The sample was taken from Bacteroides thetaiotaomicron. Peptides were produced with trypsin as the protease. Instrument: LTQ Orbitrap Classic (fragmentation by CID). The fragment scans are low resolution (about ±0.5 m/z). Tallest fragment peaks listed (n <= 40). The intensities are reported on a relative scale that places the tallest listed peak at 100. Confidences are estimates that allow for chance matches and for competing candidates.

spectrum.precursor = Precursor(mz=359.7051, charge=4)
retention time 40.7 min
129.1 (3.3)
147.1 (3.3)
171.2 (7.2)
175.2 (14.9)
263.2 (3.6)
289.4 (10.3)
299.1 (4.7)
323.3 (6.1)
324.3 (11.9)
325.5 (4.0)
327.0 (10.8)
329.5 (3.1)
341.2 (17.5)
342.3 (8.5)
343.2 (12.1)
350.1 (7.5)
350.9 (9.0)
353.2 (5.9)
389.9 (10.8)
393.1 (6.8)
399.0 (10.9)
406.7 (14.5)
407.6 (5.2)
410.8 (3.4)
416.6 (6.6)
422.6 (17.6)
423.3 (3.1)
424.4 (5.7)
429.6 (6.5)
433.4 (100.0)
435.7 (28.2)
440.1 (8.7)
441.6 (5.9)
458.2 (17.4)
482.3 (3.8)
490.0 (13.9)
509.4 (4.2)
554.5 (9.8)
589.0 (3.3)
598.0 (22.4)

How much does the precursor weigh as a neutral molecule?
1434.791 Da, obtained as 4 × (m/z − 1.00728).

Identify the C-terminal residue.
That is lysine (K).

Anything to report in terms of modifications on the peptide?
No modifications to list.

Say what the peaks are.
m/z 147.1: y1
m/z 341.2: y3
m/z 509.4: y5
m/z 389.9: y7^2+
m/z 433.4: y8^2+
m/z 289.4: y8^3+
m/z 490.0: y9^2+
m/z 327.0: y9^3+
m/z 554.5: y10^2+
m/z 598.0: y11^2+
m/z 399.0: y11^3+
m/z 458.2: b5
m/z 129.1: y1-18
m/z 440.1: b5-18

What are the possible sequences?
LGASEISLRPAHGK (near certain, 99%)

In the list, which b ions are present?
b5.